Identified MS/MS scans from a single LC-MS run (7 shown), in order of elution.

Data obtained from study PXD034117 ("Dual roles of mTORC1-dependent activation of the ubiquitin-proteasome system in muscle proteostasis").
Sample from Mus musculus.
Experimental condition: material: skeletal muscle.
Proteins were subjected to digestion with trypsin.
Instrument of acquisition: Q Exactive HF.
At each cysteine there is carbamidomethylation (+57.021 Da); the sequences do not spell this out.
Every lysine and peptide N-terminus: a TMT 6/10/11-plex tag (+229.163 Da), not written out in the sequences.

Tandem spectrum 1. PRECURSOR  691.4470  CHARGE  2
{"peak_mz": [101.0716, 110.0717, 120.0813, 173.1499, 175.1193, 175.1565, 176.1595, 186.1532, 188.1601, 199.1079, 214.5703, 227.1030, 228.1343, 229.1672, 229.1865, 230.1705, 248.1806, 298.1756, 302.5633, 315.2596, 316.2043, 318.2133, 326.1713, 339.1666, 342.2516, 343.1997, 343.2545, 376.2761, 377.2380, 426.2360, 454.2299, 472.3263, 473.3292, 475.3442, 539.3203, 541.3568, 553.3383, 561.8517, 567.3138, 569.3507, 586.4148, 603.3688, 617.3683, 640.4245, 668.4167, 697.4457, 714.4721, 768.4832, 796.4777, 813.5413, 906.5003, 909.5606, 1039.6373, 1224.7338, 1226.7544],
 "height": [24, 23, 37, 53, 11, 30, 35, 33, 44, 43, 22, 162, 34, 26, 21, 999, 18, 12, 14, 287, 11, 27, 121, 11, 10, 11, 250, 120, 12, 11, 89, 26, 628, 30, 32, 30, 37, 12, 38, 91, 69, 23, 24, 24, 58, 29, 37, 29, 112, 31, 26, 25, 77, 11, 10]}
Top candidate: LPEVQLPK
How sure: 0.99
Molecular formula: C59[13C]8H114N12[15N]2O16
Precursor error: +3.5 ppm
Backbone bonds with an ion: 6 of 7
Neutral mass: 1380.879 Da
Stretches of unproven order: P2-E3
Marked peaks: 101.0716 -> immonium Q; 199.1079 -> PE-CO internal; 227.1030 -> PE internal; 228.1343 -> VQ internal; 230.1705 -> intact tag; 315.2596 -> a1+; 326.1713 -> PEV internal; 343.2545 -> b1+; 376.2761 -> y1+; 454.2299 -> PEVQ internal; 473.3292 -> y2+; 541.3568 -> a3+; 567.3138 -> PEVQL internal; 569.3507 -> b3+; 586.4148 -> y3+; 640.4245 -> a4+; 668.4167 -> b4+; 697.4457 -> y4-NH3+; 714.4721 -> y4+; 768.4832 -> a5+; 796.4777 -> b5+; 813.5413 -> y5+; 909.5606 -> b6+; 1039.6373 -> y7+

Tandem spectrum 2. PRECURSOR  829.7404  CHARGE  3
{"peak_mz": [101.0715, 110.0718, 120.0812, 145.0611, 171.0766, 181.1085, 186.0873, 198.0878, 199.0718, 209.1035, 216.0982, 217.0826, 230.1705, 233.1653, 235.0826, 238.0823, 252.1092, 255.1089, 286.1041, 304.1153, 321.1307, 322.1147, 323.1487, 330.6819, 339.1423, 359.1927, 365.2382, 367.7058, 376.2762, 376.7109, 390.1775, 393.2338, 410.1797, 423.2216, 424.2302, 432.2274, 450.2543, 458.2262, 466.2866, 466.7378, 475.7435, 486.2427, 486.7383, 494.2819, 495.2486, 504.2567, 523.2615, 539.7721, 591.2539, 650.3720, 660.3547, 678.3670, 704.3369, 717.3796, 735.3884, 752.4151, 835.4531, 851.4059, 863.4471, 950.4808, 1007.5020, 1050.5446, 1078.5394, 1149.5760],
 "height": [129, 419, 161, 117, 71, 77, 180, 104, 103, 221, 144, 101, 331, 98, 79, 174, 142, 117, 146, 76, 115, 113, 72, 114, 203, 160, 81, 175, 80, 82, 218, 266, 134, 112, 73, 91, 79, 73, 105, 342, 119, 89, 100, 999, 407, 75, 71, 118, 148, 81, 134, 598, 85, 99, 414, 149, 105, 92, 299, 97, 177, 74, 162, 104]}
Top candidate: YTPSGQSGAAASESLFISNHAY
How sure: 0.99
Molecular formula: C107[13C]4H164N27[15N]O37
Precursor error: +3.1 ppm
Backbone bonds with an ion: 13 of 21
Neutral mass: 2486.199 Da
Stretches of unproven order: P3-S4, A11-L15, S18-N19, H20-Y22
Marked peaks: 101.0715 -> immonium Q; 110.0718 -> immonium H; 120.0812 -> immonium F; 145.0611 -> SG internal; 181.1085 -> HA-CO internal; 186.0873 -> GQ internal; 198.0878 -> QS-H2O internal; 199.0718 -> SE-H2O internal; 209.1035 -> HA internal; 216.0982 -> QS internal; 217.0826 -> SE internal; 230.1705 -> intact tag; 252.1092 -> NH internal; 286.1041 -> SES-H2O internal; 304.1153 -> SES internal; 321.1307 -> SNH-H2O internal; 323.1487 -> NHA internal; 339.1423 -> SNH internal; 365.2382 -> a1+; 390.1775 -> y3+; 393.2338 -> b1+; 410.1797 -> SNHA internal; 466.2866 -> a2+; 494.2819 -> b2+; 591.2539 -> y5+; 650.3720 -> a4+; 660.3547 -> b4-H2O+; 678.3670 -> b4+; 704.3369 -> y6+; 717.3796 -> b5-H2O+; 735.3884 -> b5+; 835.4531 -> a6+; 851.4059 -> y7+; 863.4471 -> b6+; 950.4808 -> b7+; 1007.5020 -> b8+; 1050.5446 -> a9+; 1078.5394 -> b9+; 1149.5760 -> b10+

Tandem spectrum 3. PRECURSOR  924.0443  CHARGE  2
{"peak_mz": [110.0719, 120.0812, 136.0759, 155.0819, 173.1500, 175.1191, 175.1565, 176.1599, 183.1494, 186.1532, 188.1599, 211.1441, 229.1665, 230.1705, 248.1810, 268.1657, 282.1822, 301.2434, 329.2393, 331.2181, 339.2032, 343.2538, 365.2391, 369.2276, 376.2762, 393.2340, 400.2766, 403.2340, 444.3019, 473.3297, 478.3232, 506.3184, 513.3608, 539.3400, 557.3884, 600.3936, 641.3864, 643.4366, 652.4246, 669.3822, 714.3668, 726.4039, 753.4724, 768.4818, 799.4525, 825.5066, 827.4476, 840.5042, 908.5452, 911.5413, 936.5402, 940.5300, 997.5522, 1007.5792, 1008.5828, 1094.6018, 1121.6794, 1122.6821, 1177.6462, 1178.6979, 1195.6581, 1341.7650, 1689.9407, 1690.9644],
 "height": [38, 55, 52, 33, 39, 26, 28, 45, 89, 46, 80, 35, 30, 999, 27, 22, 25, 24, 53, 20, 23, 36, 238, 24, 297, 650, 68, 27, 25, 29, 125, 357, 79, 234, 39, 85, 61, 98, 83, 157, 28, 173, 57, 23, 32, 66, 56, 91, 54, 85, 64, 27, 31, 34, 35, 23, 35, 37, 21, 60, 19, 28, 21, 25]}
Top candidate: YIYGPIASTIYK
How sure: 0.99
Molecular formula: C84[13C]8H141N15[15N]2O22
Precursor error: +5.1 ppm
Backbone bonds with an ion: 10 of 11
Neutral mass: 1846.074 Da
Stretches of unproven order: P5-I6
Marked peaks: 136.0759 -> immonium Y; 155.0819 -> GP internal; 183.1494 -> PI-CO internal; 211.1441 -> PI internal; 230.1705 -> intact tag; 268.1657 -> GPI internal; 282.1822 -> PIA internal; 339.2032 -> GPIA internal; 365.2391 -> a1+; 376.2762 -> y1+; 393.2340 -> b1+; 478.3232 -> a2+; 506.3184 -> b2+; 539.3400 -> y2+; 641.3864 -> a3+; 652.4246 -> y3+; 669.3822 -> b3+; 726.4039 -> b4+; 753.4724 -> y4+; 840.5042 -> y5+; 908.5452 -> a6+; 911.5413 -> y6+; 936.5402 -> b6+; 1007.5792 -> b7+; 1008.5828 -> b7+ isotope; 1094.6018 -> b8+; 1121.6794 -> y8+; 1122.6821 -> y8+ isotope; 1177.6462 -> b9-H2O+; 1178.6979 -> y9+; 1195.6581 -> b9+; 1341.7650 -> y10+

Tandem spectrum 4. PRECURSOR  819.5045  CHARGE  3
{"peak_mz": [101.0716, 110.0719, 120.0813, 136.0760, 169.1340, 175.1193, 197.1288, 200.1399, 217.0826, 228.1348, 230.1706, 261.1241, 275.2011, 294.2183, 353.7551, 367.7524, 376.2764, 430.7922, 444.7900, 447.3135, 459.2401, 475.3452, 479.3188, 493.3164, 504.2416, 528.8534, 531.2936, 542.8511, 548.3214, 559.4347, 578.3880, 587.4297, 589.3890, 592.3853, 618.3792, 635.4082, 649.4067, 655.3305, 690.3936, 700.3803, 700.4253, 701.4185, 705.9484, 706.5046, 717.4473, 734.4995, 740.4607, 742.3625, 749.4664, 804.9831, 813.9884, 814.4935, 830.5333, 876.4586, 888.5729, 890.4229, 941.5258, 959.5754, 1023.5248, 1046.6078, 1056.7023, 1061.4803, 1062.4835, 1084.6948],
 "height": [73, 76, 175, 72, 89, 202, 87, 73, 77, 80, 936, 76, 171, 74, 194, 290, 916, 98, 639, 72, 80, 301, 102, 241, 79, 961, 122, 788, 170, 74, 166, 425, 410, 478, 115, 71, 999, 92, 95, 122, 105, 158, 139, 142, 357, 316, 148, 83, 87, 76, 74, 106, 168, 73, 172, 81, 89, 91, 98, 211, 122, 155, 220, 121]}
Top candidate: KFPGPVVNLSEIQNVK
How sure: 0.99
Molecular formula: C105[13C]12H193N24[15N]3O29
Precursor error: +5.9 ppm
Backbone bonds with an ion: 14 of 15
Neutral mass: 2455.492 Da
Stretches of unproven order: P3-G4
Marked peaks: 101.0716 -> immonium Q; 120.0813 -> immonium F; 169.1340 -> PV-CO internal; 197.1288 -> PV internal; 200.1399 -> NL-CO internal; 217.0826 -> SE internal; 228.1348 -> NL internal; 230.1706 -> intact tag; 294.2183 -> b1++; 367.7524 -> b2++; 376.2764 -> y1+; 444.7900 -> b4++; 475.3452 -> y2+; 493.3164 -> b5++; 542.8511 -> b6++; 559.4347 -> a1+; 587.4297 -> b1+; 589.3890 -> y3+; 592.3853 -> b7++; 649.4067 -> b8++; 700.4253 -> y4-NH3+; 705.9484 -> b9++; 706.5046 -> a2+; 717.4473 -> y4+; 734.4995 -> b2+; 740.4607 -> b10-H2O++; 749.4664 -> b10++; 804.9831 -> b11-H2O++; 813.9884 -> b11++; 814.4935 -> b11++ isotope; 830.5333 -> y5+; 888.5729 -> b4+; 959.5754 -> y6+; 1046.6078 -> y7+; 1056.7023 -> a6+; 1084.6948 -> b6+
Probably mixed in: YFDSFGDLSSASAIM(ox)GNAK (3+, m/z 819.09): 447.3135 -> y2+; 618.3792 -> y4+; 655.3305 -> b3+; 742.3625 -> b4+; 1061.4803 -> b7+

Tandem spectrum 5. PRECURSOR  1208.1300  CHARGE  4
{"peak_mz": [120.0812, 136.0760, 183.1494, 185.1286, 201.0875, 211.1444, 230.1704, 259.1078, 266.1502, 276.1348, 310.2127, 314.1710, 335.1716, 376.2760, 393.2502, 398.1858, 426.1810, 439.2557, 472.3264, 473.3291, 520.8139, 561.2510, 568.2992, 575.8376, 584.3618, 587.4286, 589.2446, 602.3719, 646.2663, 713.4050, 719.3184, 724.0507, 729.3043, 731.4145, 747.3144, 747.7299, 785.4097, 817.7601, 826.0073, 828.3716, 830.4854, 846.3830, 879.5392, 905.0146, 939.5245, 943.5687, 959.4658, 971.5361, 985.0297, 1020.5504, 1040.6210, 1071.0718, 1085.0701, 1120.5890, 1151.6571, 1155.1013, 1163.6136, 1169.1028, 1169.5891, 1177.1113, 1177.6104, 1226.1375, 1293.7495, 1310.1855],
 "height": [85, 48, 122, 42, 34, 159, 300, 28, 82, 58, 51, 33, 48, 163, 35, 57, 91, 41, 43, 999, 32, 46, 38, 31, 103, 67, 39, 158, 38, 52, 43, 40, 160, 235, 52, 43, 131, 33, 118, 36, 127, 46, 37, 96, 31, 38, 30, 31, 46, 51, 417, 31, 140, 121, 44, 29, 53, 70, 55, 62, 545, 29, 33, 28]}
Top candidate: KYEATLEKCCAEANPPACYGTVLAEFQPLVEEPK
How sure: 0.90
Molecular formula: C204[13C]16H346N46[15N]4O64S3
Precursor error: -0.6 ppm
Backbone bonds with an ion: 11 of 33
Neutral mass: 4828.491 Da
Stretches of unproven order: Y2-E3, A4-E7, C9-Q27
Marked peaks: 120.0812 -> immonium F; 136.0760 -> immonium Y; 183.1494 -> PL-CO internal; 185.1286 -> LA internal; 201.0875 -> EA internal; 211.1444 -> PL internal; 230.1704 -> intact tag; 266.1502 -> PPA internal; 276.1348 -> FQ internal; 310.2127 -> PLV internal; 314.1710 -> LAE internal; 376.2760 -> y1+; 426.1810 -> PPAC internal; 439.2557 -> PLVE internal; 473.3291 -> y2+; 520.8139 -> y7++; 568.2992 -> PLVEE internal; 575.8376 -> y8-H2O++; 584.3618 -> y3-H2O+; 587.4286 -> b1+; 589.2446 -> PPACY internal; 602.3719 -> y3+; 646.2663 -> PPACYG internal; 713.4050 -> y4-H2O+; 731.4145 -> y4+; 826.0073 -> b8++; 830.4854 -> y5+; 879.5392 -> b3+; 943.5687 -> y6+; 1040.6210 -> y7+; 1151.6571 -> y8-NH3+; 1293.7495 -> b7+

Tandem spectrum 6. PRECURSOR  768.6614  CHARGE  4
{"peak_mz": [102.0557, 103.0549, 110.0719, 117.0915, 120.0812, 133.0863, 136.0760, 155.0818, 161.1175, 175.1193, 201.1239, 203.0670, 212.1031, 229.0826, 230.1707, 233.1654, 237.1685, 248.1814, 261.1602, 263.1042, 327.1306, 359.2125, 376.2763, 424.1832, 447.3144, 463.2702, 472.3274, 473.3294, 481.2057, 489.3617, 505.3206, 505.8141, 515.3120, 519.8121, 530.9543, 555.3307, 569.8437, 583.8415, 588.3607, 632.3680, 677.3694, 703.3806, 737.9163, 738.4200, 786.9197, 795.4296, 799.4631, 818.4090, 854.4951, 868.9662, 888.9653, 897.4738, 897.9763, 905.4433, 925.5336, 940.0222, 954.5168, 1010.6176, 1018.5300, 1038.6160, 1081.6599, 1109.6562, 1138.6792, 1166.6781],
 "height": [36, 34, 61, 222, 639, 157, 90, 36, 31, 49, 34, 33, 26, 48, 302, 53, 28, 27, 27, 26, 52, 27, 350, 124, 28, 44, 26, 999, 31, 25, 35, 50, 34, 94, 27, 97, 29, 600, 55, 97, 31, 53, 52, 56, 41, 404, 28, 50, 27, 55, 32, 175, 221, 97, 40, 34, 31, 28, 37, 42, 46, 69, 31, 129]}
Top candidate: ERIPEALAGPPNDFGLFLSDDDPK
How sure: 0.99
Molecular formula: C133[13C]8H217N31[15N]2O43
Precursor error: +4.8 ppm
Backbone bonds with an ion: 19 of 23
Neutral mass: 3070.616 Da
Stretches of unproven order: I3-E5, P11-N12, L16-F17
Marked peaks: 102.0557 -> immonium E; 120.0812 -> immonium F; 155.0818 -> GP internal; 201.1239 -> LS internal; 203.0670 -> SD internal; 212.1031 -> PN internal; 230.1707 -> intact tag; 233.1654 -> LF-CO internal; 237.1685 -> y2++; 261.1602 -> LF internal; 263.1042 -> DF internal; 327.1306 -> PND internal; 359.2125 -> b1+; 376.2763 -> y1+; 424.1832 -> PPND internal; 463.2702 -> b6++; 473.3294 -> y2+; 515.3120 -> b2+; 519.8121 -> b7++; 555.3307 -> b8++; 583.8415 -> b9++; 588.3607 -> y3+; 632.3680 -> b10++; 703.3806 -> y4+; 737.9163 -> b12++; 738.4200 -> b12++ isotope; 786.9197 -> b13-NH3++; 795.4296 -> b13++; 818.4090 -> y5+; 854.4951 -> b5+; 868.9662 -> b14++; 888.9653 -> b15-NH3++; 897.4738 -> b15++; 897.9763 -> b15++ isotope; 905.4433 -> y6+; 925.5336 -> b6+; 1010.6176 -> a7+; 1018.5300 -> y7+; 1038.6160 -> b7+; 1081.6599 -> a8+; 1109.6562 -> b8+; 1138.6792 -> a9+; 1166.6781 -> b9+

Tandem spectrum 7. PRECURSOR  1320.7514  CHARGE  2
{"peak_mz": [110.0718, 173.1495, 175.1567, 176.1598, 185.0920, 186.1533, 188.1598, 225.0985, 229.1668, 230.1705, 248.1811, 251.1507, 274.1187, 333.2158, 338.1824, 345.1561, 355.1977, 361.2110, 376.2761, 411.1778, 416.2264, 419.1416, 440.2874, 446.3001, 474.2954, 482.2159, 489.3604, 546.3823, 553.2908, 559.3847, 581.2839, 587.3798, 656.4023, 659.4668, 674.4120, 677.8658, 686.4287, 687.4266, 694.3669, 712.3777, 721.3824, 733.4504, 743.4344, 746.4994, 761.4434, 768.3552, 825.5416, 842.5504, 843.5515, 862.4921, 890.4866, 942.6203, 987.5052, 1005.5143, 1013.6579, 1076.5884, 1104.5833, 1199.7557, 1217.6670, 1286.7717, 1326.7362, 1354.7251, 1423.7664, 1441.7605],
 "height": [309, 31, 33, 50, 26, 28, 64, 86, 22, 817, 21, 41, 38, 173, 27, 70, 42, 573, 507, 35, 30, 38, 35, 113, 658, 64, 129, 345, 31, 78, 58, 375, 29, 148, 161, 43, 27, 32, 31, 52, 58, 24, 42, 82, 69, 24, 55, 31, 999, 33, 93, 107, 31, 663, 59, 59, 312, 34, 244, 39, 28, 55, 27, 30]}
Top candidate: MLISSEDVLHSWAVPSLGLK
How sure: 0.99
Molecular formula: C115[13C]8H200N26[15N]2O33S
Precursor error: +4.5 ppm
Backbone bonds with an ion: 19 of 19
Neutral mass: 2639.488 Da
Stretches of unproven order: none
Marked peaks: 110.0718 -> immonium H; 185.0920 -> PS internal; 225.0985 -> HS internal; 230.1705 -> intact tag; 251.1507 -> LH internal; 274.1187 -> SW internal; 333.2158 -> a1+; 338.1824 -> LHS internal; 345.1561 -> SWA internal; 355.1977 -> AVPS internal; 361.2110 -> b1+; 376.2761 -> y1+; 411.1778 -> HSW internal; 419.1416 -> SSED internal; 446.3001 -> a2+; 474.2954 -> b2+; 482.2159 -> HSWA internal; 489.3604 -> y2+; 546.3823 -> y3+; 559.3847 -> a3+; 587.3798 -> b3+; 656.4023 -> b4-H2O+; 659.4668 -> y4+; 674.4120 -> b4+; 677.8658 -> b10++; 712.3777 -> b11-H2O++; 721.3824 -> b11++; 733.4504 -> a5+; 743.4344 -> b5-H2O+; 746.4994 -> y5+; 761.4434 -> b5+; 825.5416 -> y6-H2O+; 843.5515 -> y6+; 862.4921 -> a6+; 890.4866 -> b6+; 942.6203 -> y7+; 987.5052 -> b7-H2O+; 1005.5143 -> b7+; 1013.6579 -> y8+; 1076.5884 -> a8+; 1104.5833 -> b8+; 1217.6670 -> b9+; 1286.7717 -> y10+; 1326.7362 -> a10+; 1354.7251 -> b10+; 1441.7605 -> b11+